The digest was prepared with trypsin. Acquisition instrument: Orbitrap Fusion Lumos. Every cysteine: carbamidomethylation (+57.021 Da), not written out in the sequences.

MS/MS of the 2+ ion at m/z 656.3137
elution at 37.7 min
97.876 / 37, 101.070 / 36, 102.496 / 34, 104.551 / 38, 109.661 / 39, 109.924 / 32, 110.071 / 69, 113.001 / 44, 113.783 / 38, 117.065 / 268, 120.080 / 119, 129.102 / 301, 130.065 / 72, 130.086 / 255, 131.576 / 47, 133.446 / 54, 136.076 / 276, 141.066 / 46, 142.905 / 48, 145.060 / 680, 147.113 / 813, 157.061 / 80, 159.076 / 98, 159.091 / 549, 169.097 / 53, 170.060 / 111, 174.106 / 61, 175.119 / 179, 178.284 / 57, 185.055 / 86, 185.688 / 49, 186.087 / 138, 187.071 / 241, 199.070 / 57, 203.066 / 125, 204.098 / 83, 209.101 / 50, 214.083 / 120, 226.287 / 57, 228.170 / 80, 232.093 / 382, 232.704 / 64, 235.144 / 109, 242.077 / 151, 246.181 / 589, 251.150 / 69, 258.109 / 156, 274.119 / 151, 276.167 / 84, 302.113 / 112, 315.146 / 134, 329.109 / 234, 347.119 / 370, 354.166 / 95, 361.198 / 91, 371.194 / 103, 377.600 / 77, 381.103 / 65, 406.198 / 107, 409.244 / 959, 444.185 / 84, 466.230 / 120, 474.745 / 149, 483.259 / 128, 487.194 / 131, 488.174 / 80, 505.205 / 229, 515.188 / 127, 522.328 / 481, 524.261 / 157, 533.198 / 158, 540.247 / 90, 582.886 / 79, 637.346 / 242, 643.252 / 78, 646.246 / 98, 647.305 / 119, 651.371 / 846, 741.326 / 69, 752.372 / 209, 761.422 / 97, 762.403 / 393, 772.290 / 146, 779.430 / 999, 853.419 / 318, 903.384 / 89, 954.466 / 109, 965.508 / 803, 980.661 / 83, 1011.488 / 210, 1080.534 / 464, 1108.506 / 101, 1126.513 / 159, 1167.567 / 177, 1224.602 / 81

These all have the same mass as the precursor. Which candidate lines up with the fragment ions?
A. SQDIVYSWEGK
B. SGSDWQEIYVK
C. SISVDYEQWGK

It is B, SGSDWQEIYVK. Per candidate, the matched b and y ions number 3 for A, 15 for B and 4 for C.

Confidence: secure
Assigned peaks:
101.070,Q immonium
117.065,a(2)
129.102,y(1)-H2O
130.086,y(1)-NH3
136.076,Y immonium
145.060,b(2)
147.113,y(1)
159.091,W immonium
185.055,int. SD-H2O
203.066,int. SD
204.098,a(3)
214.083,b(3)-H2O
228.170,y(2)-H2O
232.093,b(3)
246.181,y(2)
258.109,int. QE
274.119,int. DW-CO
302.113,int. DW
315.146,int. WQ
329.109,b(4)-H2O
347.119,b(4)
371.194,int. QEI
406.198,int. EIY
409.244,y(3)
444.185,int. WQE
474.745,y(7)-NH3^2+
483.259,y(7)^2+
505.205,a(5)
515.188,b(5)-H2O
522.328,y(4)
533.198,b(5)
643.252,b(6)-H2O
647.305,precursor-H2O^2+
651.371,y(5)
761.422,y(6)-H2O
762.403,y(6)-NH3
772.290,b(7)-H2O
779.430,y(6)
903.384,b(8)
965.508,y(7)
1080.534,y(8)
1167.567,y(9)
Probable second peptide in the scan: ADDGTTDLYWR/2 at m/z 656.79, with y(1) 175.119, b(2) 187.071, y(2) 361.198, y(3) 524.261, y(4) 637.346, y(5) 752.372, y(6) 853.419, y(7) 954.466, y(8) 1011.488, y(9) 1126.513